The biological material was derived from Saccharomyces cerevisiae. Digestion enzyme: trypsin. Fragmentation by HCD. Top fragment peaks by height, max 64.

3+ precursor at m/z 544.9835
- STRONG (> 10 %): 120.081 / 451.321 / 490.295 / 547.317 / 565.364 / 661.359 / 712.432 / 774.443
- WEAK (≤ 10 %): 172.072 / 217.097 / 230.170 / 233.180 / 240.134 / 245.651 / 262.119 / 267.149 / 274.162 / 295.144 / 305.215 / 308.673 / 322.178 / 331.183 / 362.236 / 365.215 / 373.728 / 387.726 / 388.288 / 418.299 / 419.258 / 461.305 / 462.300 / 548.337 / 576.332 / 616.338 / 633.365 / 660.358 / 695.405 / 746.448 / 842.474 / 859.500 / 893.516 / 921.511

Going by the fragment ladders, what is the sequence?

A precursor at m/z 544.9835 with charge 3+ means a neutral mass of 1631.929 Da.

The y-ion series, read from the C-terminus, with a start of 19.018 (water plus a proton):
y1 451.321: +432.303 = K(+304.21)
y2 565.364: +114.043 = N
y3 712.432: +147.068 = F
y4 859.500: +147.068 = F
The last y ion falls 773.44 short of MH+, which corresponds to an unread stretch

The b-ion series, read from the N-terminus, with a start of 1.007 (one proton):
b1 362.236: +361.229 = G with the terminal +304.21
b2 419.258: +57.022 = G
b3 490.295: +71.037 = A
b4 547.317: +57.022 = G
b5 661.359: +114.042 = N
b6 774.443: +113.084 = L/I
b7 921.511: +147.068 = F
Between the last b ion and the whole peptide (MH+ - H2O): 693.41 = an unread stretch

So the match is [+304.2071]-GGAGNIFFNK[+304.2071], and its mass works out to 1631.928 Da. These steps cannot tell L from I.

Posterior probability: 99%
Matched peaks:
b5	661.359
imm(F)	120.081
y2	565.364
b6	774.443
y3	712.432
y1	451.321
b4	547.317
b3	490.295
a6	746.448
y4	859.500
a5	633.365
b7	921.511
internal FF-CO	267.149
tag ion	305.215
y2-NH3	548.337
b2	419.258
internal GN	172.072
y3-NH3	695.405
a7	893.516
b1	362.236
a3	462.300
internal FF	295.144
internal FN	262.119
y4-NH3	842.474